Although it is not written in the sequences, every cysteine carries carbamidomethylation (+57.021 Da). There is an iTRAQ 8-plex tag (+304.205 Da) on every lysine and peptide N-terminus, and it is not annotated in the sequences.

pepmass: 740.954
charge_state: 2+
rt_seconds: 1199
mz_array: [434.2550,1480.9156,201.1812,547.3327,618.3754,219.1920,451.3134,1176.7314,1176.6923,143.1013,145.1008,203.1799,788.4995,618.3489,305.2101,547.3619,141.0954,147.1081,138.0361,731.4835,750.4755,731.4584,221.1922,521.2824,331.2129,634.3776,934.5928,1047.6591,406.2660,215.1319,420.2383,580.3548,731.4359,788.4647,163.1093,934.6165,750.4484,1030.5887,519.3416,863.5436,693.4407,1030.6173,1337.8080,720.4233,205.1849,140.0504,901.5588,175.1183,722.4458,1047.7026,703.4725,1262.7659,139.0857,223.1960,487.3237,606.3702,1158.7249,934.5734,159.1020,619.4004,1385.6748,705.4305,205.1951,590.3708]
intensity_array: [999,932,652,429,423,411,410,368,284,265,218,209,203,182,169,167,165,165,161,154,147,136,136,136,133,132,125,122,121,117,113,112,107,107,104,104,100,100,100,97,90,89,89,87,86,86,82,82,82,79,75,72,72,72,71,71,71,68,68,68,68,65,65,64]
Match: EIALGLEK
Confidence in the match: 65%
Also possible: ELALGLEK 30%
The I/L forms fit the peaks equally well.
Observed mass: 1479.893 Da
Ion assignments (top candidate): 305.2101: intact tag, 406.2660: a(1), 434.2550: b(1), 451.3134: y(1), 519.3416: a(2), 547.3327: b(2), 580.3548: y(2), 590.3708: a(3), 618.3754: b(3), 693.4407: y(3), 731.4584: b(4), 750.4755: y(4), 788.4647: b(5), 863.5436: y(5), 901.5588: b(6), 934.5928: y(6), 1030.6173: b(7), 1047.6591: y(7), 1480.9156: precursor

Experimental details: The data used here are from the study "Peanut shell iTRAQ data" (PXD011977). The sample was taken from Arachis hypogaea. Experimental condition: run type: fraction series; material: shell; extract: high-pH reversed-phase peptide fraction; itraq channels: mixed treatment conditions. Proteins were digested with trypsin. Run on TripleTOF 5600.